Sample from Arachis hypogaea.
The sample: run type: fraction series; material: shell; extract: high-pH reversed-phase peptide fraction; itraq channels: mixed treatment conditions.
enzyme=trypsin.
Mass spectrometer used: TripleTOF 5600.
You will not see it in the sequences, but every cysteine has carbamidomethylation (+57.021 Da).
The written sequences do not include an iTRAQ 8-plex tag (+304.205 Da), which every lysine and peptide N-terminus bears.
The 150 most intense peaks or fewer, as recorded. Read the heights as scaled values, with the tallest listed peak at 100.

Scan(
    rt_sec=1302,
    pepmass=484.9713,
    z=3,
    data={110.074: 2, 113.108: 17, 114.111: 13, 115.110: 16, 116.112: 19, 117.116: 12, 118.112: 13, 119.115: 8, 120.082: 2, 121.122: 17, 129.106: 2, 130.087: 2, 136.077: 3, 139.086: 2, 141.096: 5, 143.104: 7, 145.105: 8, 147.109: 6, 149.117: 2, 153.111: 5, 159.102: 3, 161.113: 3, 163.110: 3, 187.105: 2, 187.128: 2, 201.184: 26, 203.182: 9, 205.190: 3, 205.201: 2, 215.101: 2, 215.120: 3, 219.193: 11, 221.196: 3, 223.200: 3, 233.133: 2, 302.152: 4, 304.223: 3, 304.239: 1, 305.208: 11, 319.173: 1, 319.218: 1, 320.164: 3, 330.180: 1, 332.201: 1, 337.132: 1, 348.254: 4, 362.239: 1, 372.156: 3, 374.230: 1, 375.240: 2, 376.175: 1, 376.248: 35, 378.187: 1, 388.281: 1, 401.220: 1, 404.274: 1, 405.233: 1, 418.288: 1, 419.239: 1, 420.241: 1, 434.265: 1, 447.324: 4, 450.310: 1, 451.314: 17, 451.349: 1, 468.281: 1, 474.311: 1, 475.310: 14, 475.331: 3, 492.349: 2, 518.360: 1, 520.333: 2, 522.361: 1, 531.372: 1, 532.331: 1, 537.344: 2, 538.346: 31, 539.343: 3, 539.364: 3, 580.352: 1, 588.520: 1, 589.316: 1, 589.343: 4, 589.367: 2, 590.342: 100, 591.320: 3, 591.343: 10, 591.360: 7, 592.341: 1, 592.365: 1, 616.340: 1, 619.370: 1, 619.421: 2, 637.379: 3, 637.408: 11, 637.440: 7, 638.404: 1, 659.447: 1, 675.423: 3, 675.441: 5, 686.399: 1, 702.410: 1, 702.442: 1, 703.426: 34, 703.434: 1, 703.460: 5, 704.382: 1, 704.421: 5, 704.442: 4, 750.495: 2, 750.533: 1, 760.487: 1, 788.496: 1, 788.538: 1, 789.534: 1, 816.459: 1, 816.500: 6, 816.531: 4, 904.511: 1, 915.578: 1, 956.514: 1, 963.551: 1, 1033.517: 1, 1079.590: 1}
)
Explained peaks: 113.108 (tag reporter), 114.111 (tag reporter), 115.110 (tag reporter), 116.112 (tag reporter), 117.116 (tag reporter), 118.112 (tag reporter), 119.115 (tag reporter), 121.122 (tag reporter), 187.105 (int VS), 215.101 (int VD), 305.208 (intact tag), 348.254 (a1), 376.248 (b1), 447.324 (a2), 451.314 (y1), 475.310 (b2), 520.333 (y2-18), 538.346 (y2), 539.343 (y7(2+)), 590.342 (b3), 591.343 (b3 iso1), 592.341 (b3 iso2), 637.408 (y3), 703.426 (b4), 750.495 (y4), 816.500 (b5), 915.578 (b6)
Sequence: AVDLIVSK
Match probability: 0.99
Mods: only the fixed ones
Theoretical neutral mass: 1451.9173 Da
Mass error: -17.3 ppm
Explained intensity: 62%
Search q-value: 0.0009
From protein: K Homology domain-containing protein (Ahy_A09g042730, A0A444XRP0)
Neutral mass: 1451.892 Da